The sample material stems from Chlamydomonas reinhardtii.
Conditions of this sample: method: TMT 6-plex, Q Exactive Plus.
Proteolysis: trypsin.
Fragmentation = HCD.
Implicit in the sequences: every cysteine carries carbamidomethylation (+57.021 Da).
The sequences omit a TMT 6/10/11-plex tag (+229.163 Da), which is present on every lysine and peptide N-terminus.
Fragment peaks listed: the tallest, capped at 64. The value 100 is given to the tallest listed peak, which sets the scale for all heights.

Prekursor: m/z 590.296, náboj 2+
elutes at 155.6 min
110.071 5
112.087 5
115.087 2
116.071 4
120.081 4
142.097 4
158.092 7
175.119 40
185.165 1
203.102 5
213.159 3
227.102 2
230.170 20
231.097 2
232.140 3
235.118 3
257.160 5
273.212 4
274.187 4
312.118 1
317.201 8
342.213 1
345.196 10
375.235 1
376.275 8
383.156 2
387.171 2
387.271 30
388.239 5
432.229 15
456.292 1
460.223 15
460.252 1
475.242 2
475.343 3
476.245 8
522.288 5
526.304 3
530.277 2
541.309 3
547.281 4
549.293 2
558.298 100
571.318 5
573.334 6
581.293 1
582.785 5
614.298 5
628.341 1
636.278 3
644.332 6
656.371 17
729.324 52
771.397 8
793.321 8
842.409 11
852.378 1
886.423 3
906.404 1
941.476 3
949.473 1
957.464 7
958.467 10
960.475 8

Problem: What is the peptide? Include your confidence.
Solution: DDM(+15.99)ADIVR
Confidence: 99%

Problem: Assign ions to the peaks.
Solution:
112.087	Imm-R-NH3
158.092	y1-NH3
175.119	y1
230.170	intact tag
257.160	y2-NH3
274.187	y2
317.201	a1
345.196	b1
387.271	y3
432.229	a2
460.223	b2
558.298	p-CH4SO++
573.334	y5
581.293	p-H2O++
614.298	b4-CH4SO
656.371	y6-CH4SO
729.324	b5-CH4SO
771.397	y7-CH4SO
793.321	b5
842.409	b6-CH4SO
906.404	b6
941.476	b7-CH4SO